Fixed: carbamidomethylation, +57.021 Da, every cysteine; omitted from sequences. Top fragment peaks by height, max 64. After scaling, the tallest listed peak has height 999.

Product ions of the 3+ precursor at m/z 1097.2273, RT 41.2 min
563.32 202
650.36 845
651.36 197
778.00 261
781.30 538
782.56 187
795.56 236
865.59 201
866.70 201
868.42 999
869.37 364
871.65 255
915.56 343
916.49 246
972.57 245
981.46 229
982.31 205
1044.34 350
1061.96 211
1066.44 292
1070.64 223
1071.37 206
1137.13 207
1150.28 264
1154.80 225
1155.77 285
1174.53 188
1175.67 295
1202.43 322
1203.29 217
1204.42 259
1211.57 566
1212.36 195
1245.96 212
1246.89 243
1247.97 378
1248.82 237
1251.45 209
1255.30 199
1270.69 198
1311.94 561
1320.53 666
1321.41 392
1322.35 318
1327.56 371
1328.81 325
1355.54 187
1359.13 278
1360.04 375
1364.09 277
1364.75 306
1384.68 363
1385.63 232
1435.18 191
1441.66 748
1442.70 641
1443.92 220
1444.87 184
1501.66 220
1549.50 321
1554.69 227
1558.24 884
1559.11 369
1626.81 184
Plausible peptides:
  KIETLPIPVIAAVN(+0.98)GFALGGGCELSMSCDIR (prob. 85%)
Modified residues: deamidation on N14
Molecular formula: C143H237N37O45S3
Theoretical neutral mass: 3288.6556 Da
Mass error: +1.3 ppm
Share of listed intensity explained: 56%
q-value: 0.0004
Peaks accounted for: y4 (563.32), y5 (650.36), y6 (781.30), y7 (868.42), y8 (981.46), y10 (1270.69), y11 (1327.56), y12 (1384.68), y13 (1441.66), y14 (1554.69), y14++ (778.00), y17++ (915.56), y22++ (1150.28), y24++ (1247.97), b7 (795.56), b11 (1175.67), b12 (1246.89), b24++ (1211.57), b25++ (1255.30), b26++ (1320.53), b29++ (1501.66), b30++ (1558.24), b26-H2O++ (1311.94), b30-H2O++ (1549.50), y5 iso1 (651.36), y7 iso1 (869.37), y12 iso1 (1385.63), y13 iso1 (1442.70)

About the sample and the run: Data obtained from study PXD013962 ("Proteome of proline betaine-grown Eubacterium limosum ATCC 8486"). Sampled organism(s): Eubacterium limosum. Sample conditions: strain: ATCC 8486; material: cells; medium: defined medium with 50 mM proline betaine; treatment: growth substrate proline betaine. Digestion: trypsin. Measured on Orbitrap Fusion. MS2 resolution: low (0.5 m/z tolerance).